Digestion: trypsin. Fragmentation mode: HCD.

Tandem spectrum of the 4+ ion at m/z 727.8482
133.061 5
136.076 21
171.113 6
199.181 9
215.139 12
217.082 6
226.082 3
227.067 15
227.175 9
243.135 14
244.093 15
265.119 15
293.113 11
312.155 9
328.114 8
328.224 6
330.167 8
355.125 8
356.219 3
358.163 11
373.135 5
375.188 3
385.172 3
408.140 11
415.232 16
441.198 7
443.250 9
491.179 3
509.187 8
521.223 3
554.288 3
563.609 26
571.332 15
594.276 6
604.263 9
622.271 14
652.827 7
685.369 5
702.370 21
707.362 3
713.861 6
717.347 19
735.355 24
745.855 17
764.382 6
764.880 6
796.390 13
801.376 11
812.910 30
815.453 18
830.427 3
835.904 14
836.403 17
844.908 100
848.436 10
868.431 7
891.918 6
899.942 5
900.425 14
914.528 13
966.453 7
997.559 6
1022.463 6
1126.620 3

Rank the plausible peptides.
YEDTLLLEDQPTGENEM(+15.99)VIMRPGNK
How sure: firm

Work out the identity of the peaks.
y4 at 415.232 | y5 at 571.332 | y6 at 702.370 | y7 at 815.453 | y8 at 914.528 | y11^2+ at 652.827 | y12^2+ at 717.347 | y13^2+ at 745.855 | y14^2+ at 796.390 | y15^2+ at 844.908 | y15^3+ at 563.609 | y17^2+ at 966.453 | b2 at 293.113 | b3 at 408.140 | b4 at 509.187 | b5 at 622.271 | b6 at 735.355 | b7 at 848.436 | y9-CH4SO at 997.559 | y13-CH4SO^2+ at 713.861 | y14-CH4SO^2+ at 764.382 | y15-CH4SO^2+ at 812.910 | y15-H2O^2+ at 835.904 | y15-NH3^2+ at 836.403 | y16-H2O^2+ at 899.942 | y16-NH3^2+ at 900.425 | y18-NH3^2+ at 1022.463 | b4-H2O at 491.179 | b5-H2O at 604.263 | b7-H2O at 830.427 | a2 at 265.119 | a5 at 594.276 | a6 at 707.362 | internal LL-CO at 199.181 | internal TL at 215.139 | internal DT at 217.082 | internal LL at 227.175 | internal LE at 243.135 | internal DQ at 244.093 | internal DTL-H2O at 312.155 | internal TLL at 328.224 | internal DTL at 330.167 | internal EDQ-H2O at 355.125 | internal LLE at 356.219 | internal LED at 358.163 | internal EDQ at 373.135 | internal PTGE at 385.172 | internal DTLL at 443.250 | Y immonium at 136.076 | y14-CH4SO^2+ isotope at 764.880

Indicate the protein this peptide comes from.
Thioredoxin-interacting protein (TXNIP, Q9H3M7), residues 72 to 96.

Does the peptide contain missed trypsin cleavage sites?
It has none.

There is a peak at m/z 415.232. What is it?
The ion at m/z 415.232 is y4, corresponding to the last 4 residues (PGNK), charge 1+.